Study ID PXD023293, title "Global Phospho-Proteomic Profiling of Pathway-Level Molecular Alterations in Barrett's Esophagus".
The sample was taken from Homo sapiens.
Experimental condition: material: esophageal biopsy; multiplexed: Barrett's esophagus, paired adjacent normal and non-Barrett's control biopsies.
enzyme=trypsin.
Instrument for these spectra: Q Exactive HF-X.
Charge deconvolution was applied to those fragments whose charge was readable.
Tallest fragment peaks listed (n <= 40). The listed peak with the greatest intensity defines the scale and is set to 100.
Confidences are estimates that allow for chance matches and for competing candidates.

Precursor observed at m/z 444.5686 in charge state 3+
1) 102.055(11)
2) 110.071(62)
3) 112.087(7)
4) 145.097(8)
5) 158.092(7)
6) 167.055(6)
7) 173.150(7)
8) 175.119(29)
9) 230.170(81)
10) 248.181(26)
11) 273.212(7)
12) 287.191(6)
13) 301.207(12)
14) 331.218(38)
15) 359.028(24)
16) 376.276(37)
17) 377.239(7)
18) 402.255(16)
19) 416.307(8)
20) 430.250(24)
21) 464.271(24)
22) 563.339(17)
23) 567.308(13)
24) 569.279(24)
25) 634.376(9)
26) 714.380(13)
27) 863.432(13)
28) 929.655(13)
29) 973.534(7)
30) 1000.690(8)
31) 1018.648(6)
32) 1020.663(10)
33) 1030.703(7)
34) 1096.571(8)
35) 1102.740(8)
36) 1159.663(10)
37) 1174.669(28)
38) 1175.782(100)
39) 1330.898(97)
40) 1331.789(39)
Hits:
1. (+229.16)-FSVAEHQER (99%)
Modifications: a TMT 6/10/11-plex tag on the N-terminus
Molecular formula: C55[13C]4H91N16[15N]O18
Error: +0.5 ppm
Intensity explained: 32%
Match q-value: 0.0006
Neutral mass: 1330.684 Da
Annotation:
| m/z | ion |
|---|---|
| 102.055 | imm. E |
| 110.071 | imm. H |
| 112.087 | imm. R-NH3 |
| 158.092 | y1-NH3 |
| 175.119 | y1 |
| 230.170 | tag ion |
| 377.239 | b1 |
| 464.271 | b2 |
| 563.339 | b3 |
| 569.279 | y4 |
| 634.376 | b4 |